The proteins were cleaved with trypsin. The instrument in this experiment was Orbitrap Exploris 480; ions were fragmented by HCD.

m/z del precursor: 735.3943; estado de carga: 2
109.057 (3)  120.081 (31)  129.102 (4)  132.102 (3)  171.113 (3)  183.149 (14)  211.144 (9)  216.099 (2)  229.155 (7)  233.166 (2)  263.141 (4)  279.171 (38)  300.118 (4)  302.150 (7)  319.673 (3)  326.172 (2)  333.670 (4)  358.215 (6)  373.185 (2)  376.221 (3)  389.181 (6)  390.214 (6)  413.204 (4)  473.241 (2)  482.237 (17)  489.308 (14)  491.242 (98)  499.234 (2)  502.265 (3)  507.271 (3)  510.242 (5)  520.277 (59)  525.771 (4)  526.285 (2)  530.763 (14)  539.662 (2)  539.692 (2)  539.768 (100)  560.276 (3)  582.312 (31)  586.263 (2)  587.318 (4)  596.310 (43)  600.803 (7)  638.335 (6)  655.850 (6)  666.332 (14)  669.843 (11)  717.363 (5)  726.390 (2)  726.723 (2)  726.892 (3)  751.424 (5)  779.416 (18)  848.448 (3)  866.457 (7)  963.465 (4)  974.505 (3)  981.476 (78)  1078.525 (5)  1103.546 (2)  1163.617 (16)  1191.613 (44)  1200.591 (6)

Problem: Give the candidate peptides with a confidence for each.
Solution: {"RSEHGVISDPIFL": "99%"}

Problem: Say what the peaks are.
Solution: immonium F (120.08), y1 (132.10), internal PI-CO (183.15), internal PI (211.14), y2 (279.17), internal SDP (300.12), internal DPI (326.17), b6^2 (333.67), internal PIF (358.22), b3 (373.19), b7^2 (390.21), internal ISDP (413.20), internal DPIF (473.24), b9-H2O^2 (482.24), y4 (489.31), b9^2 (491.24), b4 (510.24), b10-H2O^2 (530.76), b10^2 (539.77), b11^2 (596.31), a6 (638.34), b6 (666.33), b12^2 (669.84), precursor-H2O^2 (726.39), precursor-H2O^2 isotope (726.89), a7 (751.42), b7 (779.42), b8 (866.46), b9-H2O (963.47), b9 (981.48), b10 (1078.53), a11 (1163.62), b11 (1191.61)